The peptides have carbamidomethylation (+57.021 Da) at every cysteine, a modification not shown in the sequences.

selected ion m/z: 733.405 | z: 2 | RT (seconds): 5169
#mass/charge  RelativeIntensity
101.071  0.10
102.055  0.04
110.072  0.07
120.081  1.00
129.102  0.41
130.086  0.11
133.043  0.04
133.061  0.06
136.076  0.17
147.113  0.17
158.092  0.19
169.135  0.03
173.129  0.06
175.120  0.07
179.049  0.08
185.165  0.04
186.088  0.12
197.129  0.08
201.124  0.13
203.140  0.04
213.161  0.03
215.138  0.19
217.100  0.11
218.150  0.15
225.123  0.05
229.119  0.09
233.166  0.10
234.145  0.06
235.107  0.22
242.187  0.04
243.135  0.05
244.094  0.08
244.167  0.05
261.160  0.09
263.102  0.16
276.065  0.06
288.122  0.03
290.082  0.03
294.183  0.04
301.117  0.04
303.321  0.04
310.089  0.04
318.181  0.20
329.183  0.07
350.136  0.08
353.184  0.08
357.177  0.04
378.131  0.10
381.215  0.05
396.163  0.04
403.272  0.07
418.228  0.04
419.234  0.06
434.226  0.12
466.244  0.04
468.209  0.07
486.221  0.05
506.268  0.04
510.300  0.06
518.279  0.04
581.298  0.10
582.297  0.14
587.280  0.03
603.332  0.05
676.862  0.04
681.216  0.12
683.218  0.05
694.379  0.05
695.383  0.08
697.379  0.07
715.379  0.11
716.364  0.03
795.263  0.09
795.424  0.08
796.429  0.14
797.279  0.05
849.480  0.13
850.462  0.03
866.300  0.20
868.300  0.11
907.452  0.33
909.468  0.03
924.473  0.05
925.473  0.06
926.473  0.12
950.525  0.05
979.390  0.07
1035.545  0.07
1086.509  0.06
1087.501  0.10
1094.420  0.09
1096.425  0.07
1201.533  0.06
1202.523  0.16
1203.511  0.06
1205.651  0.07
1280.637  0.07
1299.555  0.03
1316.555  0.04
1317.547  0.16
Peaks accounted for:
  147.113 y1 +K
  294.183 y2 +F
  381.215 y3 +S
  907.452 y8
  1035.545 y9 +K
  518.279 y9^2
  1205.651 y11 +GL
  603.332 y11^2
  676.862 y12^2 +F
  261.160 b2 +LF
  318.181 b3 +G
  129.102 y1-H2O
  130.086 y1-NH3
  233.166 a2
  120.081 Imm-F
Rank 1: LFGLKPNDTVSFK
Posterior probability: 99%
Molecular formula: C69H108N16O19
Explained intensity: 29%
Cleavages seen: 8 of 12
Order not shown by the fragments: P6-V10

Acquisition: The proteins were cleaved with trypsin. Fragmentation used: HCD.